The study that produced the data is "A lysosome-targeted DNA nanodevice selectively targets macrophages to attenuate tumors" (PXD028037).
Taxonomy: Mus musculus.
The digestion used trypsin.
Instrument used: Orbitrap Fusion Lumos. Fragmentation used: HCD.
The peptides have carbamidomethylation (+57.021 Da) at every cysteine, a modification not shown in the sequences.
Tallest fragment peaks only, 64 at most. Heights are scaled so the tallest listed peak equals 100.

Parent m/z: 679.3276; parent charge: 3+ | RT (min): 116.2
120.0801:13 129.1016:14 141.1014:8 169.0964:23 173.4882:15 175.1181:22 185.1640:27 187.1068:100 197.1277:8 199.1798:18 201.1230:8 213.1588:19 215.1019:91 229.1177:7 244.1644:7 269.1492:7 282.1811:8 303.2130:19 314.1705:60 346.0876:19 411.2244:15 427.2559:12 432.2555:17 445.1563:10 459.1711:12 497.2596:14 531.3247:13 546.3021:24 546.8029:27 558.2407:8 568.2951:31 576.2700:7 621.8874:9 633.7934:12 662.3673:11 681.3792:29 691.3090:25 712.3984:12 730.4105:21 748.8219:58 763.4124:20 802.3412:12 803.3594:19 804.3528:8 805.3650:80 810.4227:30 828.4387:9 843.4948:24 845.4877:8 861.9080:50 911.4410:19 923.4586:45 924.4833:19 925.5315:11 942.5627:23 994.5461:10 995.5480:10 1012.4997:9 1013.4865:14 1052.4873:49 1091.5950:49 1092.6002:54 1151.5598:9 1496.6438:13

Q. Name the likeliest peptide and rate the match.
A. DVVLIDDDVECTMVEKR (near certain)

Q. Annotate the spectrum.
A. 175.1181 [y1], 303.2130 [y2], 432.2555 [y3], 531.3247 [y4], 662.3673 [y5], 763.4124 [y6], 923.4586 [y7], 1052.4873 [y8], 1151.5598 [y9], 633.7934 [y10²⁺], 691.3090 [y11²⁺], 1496.6438 [y12], 748.8219 [y12²⁺], 805.3650 [y13²⁺], 861.9080 [y14²⁺], 911.4410 [y15²⁺], 215.1019 [b2], 314.1705 [b3], 427.2559 [b4], 187.1068 [a2], 185.1640 [internal VL-CO], 201.1230 [internal ID-CO], 213.1588 [internal VL], 229.1177 [internal ID], 346.0876 [internal DDD], 445.1563 [internal DDDV], 459.1711 [internal IDDD]
Looks chimeric with: KISSVQSIVPALEIANAHR (3+, m/z 678.39): 497.2596 [y4], 568.2951 [y5], 681.3792 [y6], 730.4105 [b7], 810.4227 [y7], 843.4948 [b8], 942.5627 [b9], 994.5461 [y9], 1091.5950 [y10]